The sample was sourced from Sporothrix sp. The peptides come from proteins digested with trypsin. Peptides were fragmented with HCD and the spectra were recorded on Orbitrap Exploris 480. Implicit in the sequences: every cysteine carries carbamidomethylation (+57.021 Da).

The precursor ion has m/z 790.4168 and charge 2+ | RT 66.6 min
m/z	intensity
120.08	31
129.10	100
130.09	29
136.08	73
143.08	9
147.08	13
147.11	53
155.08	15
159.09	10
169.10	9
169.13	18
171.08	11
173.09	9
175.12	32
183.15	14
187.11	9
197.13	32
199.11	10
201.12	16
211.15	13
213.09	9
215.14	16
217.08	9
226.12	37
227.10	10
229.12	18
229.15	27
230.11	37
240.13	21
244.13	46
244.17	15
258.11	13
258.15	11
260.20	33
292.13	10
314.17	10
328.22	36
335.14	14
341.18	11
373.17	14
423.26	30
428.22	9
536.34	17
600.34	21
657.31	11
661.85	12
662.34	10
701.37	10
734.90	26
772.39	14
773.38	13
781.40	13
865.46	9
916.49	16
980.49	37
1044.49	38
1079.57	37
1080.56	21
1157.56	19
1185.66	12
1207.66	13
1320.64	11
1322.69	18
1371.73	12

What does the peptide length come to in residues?
A total of 14 residues.

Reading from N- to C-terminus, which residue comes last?
Lysine, K.

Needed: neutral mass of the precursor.
1578.819 Da [(m/z − 1.00728) × 2].

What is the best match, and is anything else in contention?
GSIDKVDDVDIYLK, 0.99

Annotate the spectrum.
147.11 is y1 | 260.20 is y2 | 423.26 is y3 | 536.34 is y4 | 865.46 is y7 | 980.49 is y8 | 1079.57 is y9 | 1207.66 is y10 | 1322.69 is y11 | 661.85 is y11^2 | 258.15 is b3 | 373.17 is b4 | 600.34 is b6 | 1044.49 is b10 | 1157.56 is b11 | 1320.64 is b12 | 129.10 is y1-H2O | 130.09 is y1-NH3 | 240.13 is b3-H2O | 781.40 is p-H2O^2 | 136.08 is imm Y

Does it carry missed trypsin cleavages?
1, namely after K5.

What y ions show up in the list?
y1, y2, y3, y4, y7, y8, y9, y10 and y11.

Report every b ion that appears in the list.
b3, b4, b6, b10, b11 and b12.

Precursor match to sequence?
By calculation the m/z is 790.4143, which means an error of +3.1 ppm.